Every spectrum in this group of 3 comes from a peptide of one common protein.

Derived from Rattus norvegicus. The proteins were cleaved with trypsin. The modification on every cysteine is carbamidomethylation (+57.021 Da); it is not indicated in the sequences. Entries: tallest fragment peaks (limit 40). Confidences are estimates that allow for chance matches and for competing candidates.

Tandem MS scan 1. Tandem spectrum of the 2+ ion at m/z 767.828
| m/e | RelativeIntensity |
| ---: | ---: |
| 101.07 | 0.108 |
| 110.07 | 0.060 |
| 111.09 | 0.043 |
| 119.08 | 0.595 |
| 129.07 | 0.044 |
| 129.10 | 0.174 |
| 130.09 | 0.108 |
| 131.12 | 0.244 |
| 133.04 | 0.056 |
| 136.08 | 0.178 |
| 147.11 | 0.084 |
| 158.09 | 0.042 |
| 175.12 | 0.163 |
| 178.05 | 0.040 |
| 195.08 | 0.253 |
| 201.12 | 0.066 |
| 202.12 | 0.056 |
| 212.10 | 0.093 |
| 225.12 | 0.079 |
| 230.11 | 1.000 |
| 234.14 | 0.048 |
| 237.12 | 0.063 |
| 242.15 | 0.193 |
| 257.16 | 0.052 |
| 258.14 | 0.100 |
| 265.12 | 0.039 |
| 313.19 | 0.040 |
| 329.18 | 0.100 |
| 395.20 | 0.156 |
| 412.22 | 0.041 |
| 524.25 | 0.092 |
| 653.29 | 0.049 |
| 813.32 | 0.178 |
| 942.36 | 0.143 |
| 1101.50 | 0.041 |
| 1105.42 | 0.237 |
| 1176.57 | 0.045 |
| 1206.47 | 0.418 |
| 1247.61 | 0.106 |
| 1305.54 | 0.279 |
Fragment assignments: Imm-Q at 101.07 | Imm-C(cam) at 133.04 | Imm-Y at 136.08 | y1-NH3 at 158.09 | y1 at 175.12 | internal VT at 201.12 | a2 at 202.12 | b2-H2O at 212.10 | b2 at 230.11 | internal TY-CO at 237.12 | internal TY at 265.12 | b3 at 329.18 | y3 at 395.20 | b4-H2O at 412.22 | y4 at 524.25 | y5 at 653.29 | y6 at 813.32 | y7 at 942.36 | y8 at 1105.42 | y9 at 1206.47 | y10 at 1305.54
Hits:
1. TQVTYECEEGYR	high, 99%

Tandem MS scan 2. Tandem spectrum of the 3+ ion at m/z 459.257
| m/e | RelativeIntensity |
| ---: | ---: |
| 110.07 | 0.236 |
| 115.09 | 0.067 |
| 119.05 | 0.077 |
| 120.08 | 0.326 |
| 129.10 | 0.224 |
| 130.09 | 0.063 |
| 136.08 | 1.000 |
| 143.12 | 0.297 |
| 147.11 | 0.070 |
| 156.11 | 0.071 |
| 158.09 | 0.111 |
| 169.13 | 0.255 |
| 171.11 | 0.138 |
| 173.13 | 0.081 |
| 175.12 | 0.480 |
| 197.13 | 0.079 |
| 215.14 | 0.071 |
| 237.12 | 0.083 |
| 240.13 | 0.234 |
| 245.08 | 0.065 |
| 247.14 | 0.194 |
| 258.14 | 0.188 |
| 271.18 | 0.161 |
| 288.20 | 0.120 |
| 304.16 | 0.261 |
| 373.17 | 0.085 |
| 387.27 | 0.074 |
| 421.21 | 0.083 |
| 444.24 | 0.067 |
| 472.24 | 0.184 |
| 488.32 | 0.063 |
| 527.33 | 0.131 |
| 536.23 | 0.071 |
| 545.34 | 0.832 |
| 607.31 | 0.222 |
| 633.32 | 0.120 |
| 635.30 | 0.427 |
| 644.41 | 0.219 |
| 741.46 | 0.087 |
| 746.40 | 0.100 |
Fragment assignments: Imm-Y at 136.08 | y1-NH3 at 158.09 | internal PV-CO at 169.13 | y1 at 175.12 | internal PV at 197.13 | b2-H2O at 240.13 | internal ED at 245.08 | b2 at 258.14 | y2-NH3 at 271.18 | y2 at 288.20 | b3 at 373.17 | y3 at 387.27 | a4 at 444.24 | b4 at 472.24 | y4 at 488.32 | y5-H2O at 527.33 | y5 at 545.34 | a5 at 607.31 | b5 at 635.30 | y6 at 644.41 | y7 at 741.46
Hits:
1. KEDVYPVGTVLR	high, 99%

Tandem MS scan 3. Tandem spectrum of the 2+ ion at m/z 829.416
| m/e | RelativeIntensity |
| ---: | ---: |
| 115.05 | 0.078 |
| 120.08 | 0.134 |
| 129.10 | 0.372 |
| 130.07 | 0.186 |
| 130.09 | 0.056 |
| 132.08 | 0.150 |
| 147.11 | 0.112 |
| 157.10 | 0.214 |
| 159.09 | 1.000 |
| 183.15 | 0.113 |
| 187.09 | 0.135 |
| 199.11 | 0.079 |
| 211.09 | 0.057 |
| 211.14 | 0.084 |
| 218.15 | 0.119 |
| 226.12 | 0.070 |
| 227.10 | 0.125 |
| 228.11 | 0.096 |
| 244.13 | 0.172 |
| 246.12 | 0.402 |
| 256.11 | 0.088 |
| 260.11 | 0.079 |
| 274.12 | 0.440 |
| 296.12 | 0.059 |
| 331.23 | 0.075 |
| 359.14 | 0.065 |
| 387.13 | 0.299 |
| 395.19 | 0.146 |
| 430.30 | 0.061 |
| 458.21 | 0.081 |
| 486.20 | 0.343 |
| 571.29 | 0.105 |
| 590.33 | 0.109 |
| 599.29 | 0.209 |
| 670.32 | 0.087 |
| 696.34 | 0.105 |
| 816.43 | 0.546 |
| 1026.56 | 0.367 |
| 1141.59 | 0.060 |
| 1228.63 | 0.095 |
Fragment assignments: a2 at 129.10 | y1-NH3 at 130.09 | y1 at 147.11 | b2 at 157.10 | Imm-W at 159.09 | internal PL-CO at 183.15 | internal PE-CO at 199.11 | internal PL at 211.14 | y2 at 218.15 | b3-H2O at 226.12 | internal PE at 227.10 | b3 at 244.13 | internal SW-CO at 246.12 | internal SW-H2O at 256.11 | internal CV at 260.11 | internal SW at 274.12 | y3 at 331.23 | internal PEC at 387.13 | y4 at 430.30 | internal WSDP at 486.20 | y5 at 590.33 | internal PECVI at 599.29 | internal PECVIA at 670.32 | internal PLPECV at 696.34 | y7 at 816.43 | y9 at 1026.56 | y10 at 1141.59 | y11 at 1228.63
Hits:
1. GVSWSDPLPECVIAK	high, 99%

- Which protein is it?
  C4b-binding protein alpha chain (C4bpa, Q63514).

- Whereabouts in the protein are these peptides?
  GVSWSDPLPECVIAK (124-138), KEDVYPVGTVLR (282-293), TQVTYECEEGYR (411-422).

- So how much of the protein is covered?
  The coverage comes to 39 of 558 residues, or 7%.